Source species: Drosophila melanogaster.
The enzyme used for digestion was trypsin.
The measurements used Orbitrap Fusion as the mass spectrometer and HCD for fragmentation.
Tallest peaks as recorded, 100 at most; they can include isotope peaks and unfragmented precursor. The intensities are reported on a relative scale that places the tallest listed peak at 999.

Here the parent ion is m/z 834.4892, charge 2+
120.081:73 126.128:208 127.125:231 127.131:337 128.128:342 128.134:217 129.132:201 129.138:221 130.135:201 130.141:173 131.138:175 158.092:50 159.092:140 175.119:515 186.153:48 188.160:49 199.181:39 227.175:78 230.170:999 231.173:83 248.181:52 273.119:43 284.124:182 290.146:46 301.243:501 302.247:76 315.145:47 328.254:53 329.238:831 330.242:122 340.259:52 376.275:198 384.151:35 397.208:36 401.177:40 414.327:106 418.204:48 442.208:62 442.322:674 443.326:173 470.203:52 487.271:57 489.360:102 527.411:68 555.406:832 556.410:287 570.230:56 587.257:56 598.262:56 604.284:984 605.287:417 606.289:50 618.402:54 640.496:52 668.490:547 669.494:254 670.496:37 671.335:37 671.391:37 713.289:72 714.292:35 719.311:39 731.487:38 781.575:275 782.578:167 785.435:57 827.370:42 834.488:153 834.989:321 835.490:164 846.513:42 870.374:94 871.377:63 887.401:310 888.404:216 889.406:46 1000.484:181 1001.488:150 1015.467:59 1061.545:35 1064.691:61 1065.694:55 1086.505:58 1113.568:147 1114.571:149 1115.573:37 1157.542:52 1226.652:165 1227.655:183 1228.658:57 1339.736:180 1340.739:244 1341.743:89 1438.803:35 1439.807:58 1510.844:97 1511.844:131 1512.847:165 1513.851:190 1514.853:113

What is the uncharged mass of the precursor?
The calculation (m/z − 1.00728) × 2 returns 1666.964 Da.

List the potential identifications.
(+229.16)-VILILPADWQDR, 0.99

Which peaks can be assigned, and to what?
230.170 is cleaved tag, 604.284 is y4, 555.406 is b3, 329.238 is b1, 442.322 is b2, 668.490 is b4, 175.119 is y1, 301.243 is a1, 605.287 is y4 isotope, 128.128 is tag reporter, 127.131 is tag reporter, 887.401 is y7, 556.410 is b3 isotope, 781.575 is b5, 669.494 is b4 isotope, 1340.739 is y11 isotope, 127.125 is tag reporter, 129.138 is tag reporter, 128.134 is tag reporter, 888.404 is y7 isotope, 126.128 is tag reporter, 129.132 is tag reporter, 130.135 is tag reporter, 1227.655 is y10 isotope, 284.124 is internal-PAD, 1000.484 is y8, 1339.736 is y11, 131.138 is tag reporter, 130.141 is tag reporter, 443.326 is b2 isotope, 782.578 is b5 isotope, 1226.652 is y10, 834.488 is p++, 1001.488 is y8 isotope, 1114.571 is y9 isotope, 1113.568 is y9, 159.092 is imm W, 330.242 is b1 isotope, 414.327 is a2, 870.374 is y7-NH3, 1341.743 is y11 2nd isotope, 231.173 is cleaved tag isotope, 227.175 is internal-IL, 302.247 is a1 isotope, 713.289 is internal-PADWQD, 527.411 is a3, 871.377 is y7-NH3 isotope, 1064.691 is b8, 1228.658 is y10 2nd isotope, 598.262 is internal-PADWQ, 587.257 is y4-NH3, 1065.694 is b8 isotope, 340.259 is internal-ILI, 640.496 is a4, 470.203 is internal-PADW, 158.092 is y1-NH3, 606.289 is y4 2nd isotope, 418.204 is y3, 315.145 is internal-WQ, 889.406 is y7 2nd isotope, 290.146 is y2, 273.119 is y2-NH3, 401.177 is y3-NH3, 199.181 is internal-IL-CO, 719.311 is y5, 670.496 is b4 2nd isotope, 1115.573 is y9 2nd isotope, 397.208 is internal-LPAD, 714.292 is internal-PADWQD isotope

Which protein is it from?
Short-chain dehydrogenase/reductase 3 (Dmel\CG13833, Q9VCS2), residues 292 to 303.

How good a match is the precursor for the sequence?
Theoretical m/z = 834.4877, thus error = +1.7 ppm.

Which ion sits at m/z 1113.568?
The peak at m/z 1113.568 comes from y9, that is, the last 9 residues (ILPADWQDR), charge 1+.